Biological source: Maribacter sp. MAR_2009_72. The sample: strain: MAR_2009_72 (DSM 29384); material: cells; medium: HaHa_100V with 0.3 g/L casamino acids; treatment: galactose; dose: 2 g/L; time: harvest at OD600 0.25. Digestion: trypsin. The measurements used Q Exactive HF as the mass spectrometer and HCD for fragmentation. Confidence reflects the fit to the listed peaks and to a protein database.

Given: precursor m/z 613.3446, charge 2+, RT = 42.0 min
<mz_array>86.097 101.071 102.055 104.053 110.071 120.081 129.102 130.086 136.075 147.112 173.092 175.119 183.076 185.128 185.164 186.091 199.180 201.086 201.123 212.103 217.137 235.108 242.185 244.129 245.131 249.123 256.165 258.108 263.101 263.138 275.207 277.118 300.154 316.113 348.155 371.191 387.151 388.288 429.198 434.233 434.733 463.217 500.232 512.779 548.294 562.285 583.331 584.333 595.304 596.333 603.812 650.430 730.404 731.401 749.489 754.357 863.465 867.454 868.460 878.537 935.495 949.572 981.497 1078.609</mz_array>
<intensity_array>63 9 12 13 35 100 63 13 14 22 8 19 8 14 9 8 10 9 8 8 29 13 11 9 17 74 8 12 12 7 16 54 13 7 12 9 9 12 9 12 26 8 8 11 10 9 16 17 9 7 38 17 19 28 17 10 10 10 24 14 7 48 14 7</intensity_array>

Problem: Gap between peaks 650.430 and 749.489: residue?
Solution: Gap 99.059: valine (V), residue mass 99.068.

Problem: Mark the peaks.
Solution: y1+ +K (147.112); y2+ +K (275.207); y3+ +L (388.288); y5+ +YV (650.430); y6+ +V (749.489); y7+ +E (878.537); y8+ +A (949.572); y9+ +E (1078.609); b2+ +FE (277.118); b3+ +A (348.155); y1-H2O+ (129.102); y1-NH3+ (130.086); a2+ (249.123); internal-EA-CO (173.092); internal-EA-H2O (183.076); internal-EA (201.086); internal-LK (242.185); internal-VY (263.138); internal-AEV (300.154); internal-EAEV (429.198); internal-AEVY (463.217); immonium L/I (86.097); immonium E (102.055); immonium F (120.081); immonium Y (136.075)

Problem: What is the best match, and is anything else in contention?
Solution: {"FEAEVYVLKK": "99%"}

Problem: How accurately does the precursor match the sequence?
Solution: m/z calculated: 613.3450. Resulting error: -0.6 ppm.

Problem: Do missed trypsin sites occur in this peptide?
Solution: 1 (after K9).

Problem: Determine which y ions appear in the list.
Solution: y1, y2, y3, y5, y6, y7, y8 and y9.